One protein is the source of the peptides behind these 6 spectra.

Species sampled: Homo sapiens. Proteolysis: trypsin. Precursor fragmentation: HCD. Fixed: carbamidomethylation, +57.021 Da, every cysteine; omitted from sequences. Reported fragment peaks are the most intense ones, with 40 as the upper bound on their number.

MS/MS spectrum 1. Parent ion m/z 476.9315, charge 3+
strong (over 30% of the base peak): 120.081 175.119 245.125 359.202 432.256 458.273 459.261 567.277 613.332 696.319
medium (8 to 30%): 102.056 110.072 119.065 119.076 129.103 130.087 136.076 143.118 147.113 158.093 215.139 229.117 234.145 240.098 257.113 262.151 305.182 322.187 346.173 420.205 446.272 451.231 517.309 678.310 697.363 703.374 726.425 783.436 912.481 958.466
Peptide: VRVEELGEASALR
Assignment confidence: 0.99
Matched peaks:
m/z 175.119: y1+
m/z 446.272: y4+
m/z 517.309: y5+
m/z 703.374: y7+
m/z 613.332: b5+
m/z 783.436: b7+
m/z 912.481: b8+
m/z 158.093: y1-NH3+
m/z 120.081: b2-NH3++
m/z 102.056: immonium E

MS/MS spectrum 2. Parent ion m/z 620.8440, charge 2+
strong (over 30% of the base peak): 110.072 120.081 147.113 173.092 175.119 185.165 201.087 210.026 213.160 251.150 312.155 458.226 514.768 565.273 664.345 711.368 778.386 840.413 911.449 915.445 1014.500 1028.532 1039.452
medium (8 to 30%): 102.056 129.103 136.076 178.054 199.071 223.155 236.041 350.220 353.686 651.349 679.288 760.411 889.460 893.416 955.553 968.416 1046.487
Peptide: LVLHNVGFADR
Assignment confidence: 0.99
Matched peaks:
m/z 175.119: y1+
m/z 565.273: y5+
m/z 664.345: y6+
m/z 778.386: y7+
m/z 915.445: y8+
m/z 458.226: y8++
m/z 1028.532: y9+
m/z 514.768: y9++
m/z 213.160: b2+
m/z 185.165: a2+
m/z 223.155: internal LH-CO
m/z 251.150: internal LH
m/z 350.220: internal VLH
m/z 110.072: immonium H
m/z 120.081: immonium F

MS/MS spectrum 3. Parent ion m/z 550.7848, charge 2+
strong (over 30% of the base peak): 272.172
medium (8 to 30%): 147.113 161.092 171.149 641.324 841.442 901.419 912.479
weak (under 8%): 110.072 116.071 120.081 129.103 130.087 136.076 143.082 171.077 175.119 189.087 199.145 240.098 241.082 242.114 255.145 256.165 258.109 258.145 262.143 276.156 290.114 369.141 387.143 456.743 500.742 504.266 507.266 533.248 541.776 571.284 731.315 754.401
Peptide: STASLHVEEK
Assignment confidence: 0.99
Matched peaks:
m/z 147.113: y1+
m/z 276.156: y2+
m/z 504.266: y4+
m/z 641.324: y5+
m/z 841.442: y7+
m/z 912.479: y8+
m/z 456.743: y8++
m/z 507.266: y9++
m/z 189.087: b2+
m/z 129.103: y1-H2O+
m/z 130.087: y1-NH3+
m/z 258.145: y2-H2O+
m/z 171.077: b2-H2O+
m/z 242.114: b3-H2O+
m/z 161.092: a2+
m/z 541.776: p-H2O++
m/z 110.072: immonium H

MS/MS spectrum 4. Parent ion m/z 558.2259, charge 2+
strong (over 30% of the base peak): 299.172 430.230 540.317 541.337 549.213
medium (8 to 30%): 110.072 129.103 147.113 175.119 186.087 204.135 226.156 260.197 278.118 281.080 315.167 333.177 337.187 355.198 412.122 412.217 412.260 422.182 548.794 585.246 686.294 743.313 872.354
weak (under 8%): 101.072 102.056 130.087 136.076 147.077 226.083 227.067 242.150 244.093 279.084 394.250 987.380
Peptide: QDEGTYSCR
Assignment confidence: 0.99
Matched peaks:
m/z 175.119: y1+
m/z 422.182: y3+
m/z 585.246: y4+
m/z 686.294: y5+
m/z 743.313: y6+
m/z 872.354: y7+
m/z 987.380: y8+
m/z 244.093: b2+
m/z 226.083: b2-H2O+
m/z 227.067: b2-NH3+
m/z 101.072: a1+
m/z 102.056: immonium E
m/z 136.076: immonium Y

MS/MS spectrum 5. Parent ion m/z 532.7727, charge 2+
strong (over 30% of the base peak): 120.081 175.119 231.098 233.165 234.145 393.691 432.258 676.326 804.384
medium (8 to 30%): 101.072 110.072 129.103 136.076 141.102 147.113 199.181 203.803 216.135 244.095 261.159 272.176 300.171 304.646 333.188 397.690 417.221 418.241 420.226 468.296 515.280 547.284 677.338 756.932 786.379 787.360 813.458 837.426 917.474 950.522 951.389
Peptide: FLQEDVGTR
Assignment confidence: 0.99
Matched peaks:
m/z 175.119: y1+
m/z 333.188: y3+
m/z 432.258: y4+
m/z 547.284: y5+
m/z 676.326: y6+
m/z 804.384: y7+
m/z 917.474: y8+
m/z 261.159: b2+
m/z 786.379: y7-H2O+
m/z 787.360: y7-NH3+
m/z 393.691: y7-H2O++
m/z 233.165: a2+
m/z 101.072: immonium Q
m/z 120.081: immonium F

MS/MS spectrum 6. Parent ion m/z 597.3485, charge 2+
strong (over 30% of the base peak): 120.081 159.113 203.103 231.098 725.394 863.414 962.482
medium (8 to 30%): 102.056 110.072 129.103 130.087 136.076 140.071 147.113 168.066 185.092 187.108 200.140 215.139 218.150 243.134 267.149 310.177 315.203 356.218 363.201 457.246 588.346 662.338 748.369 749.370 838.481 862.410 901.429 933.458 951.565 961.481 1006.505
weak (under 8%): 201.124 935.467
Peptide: ELLIHQLEAK
Assignment confidence: 0.99
Matched peaks:
m/z 147.113: y1+
m/z 218.150: y2+
m/z 725.394: y6+
m/z 363.201: y6++
m/z 838.481: y7+
m/z 951.565: y8+
m/z 243.134: b2+
m/z 356.218: b3+
m/z 129.103: y1-H2O+
m/z 130.087: y1-NH3+
m/z 200.140: y2-H2O+
m/z 201.124: y2-NH3+
m/z 102.056: a1+
m/z 215.139: a2+
m/z 110.072: immonium H

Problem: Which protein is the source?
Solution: Obscurin (OBSCN, Q5VST9).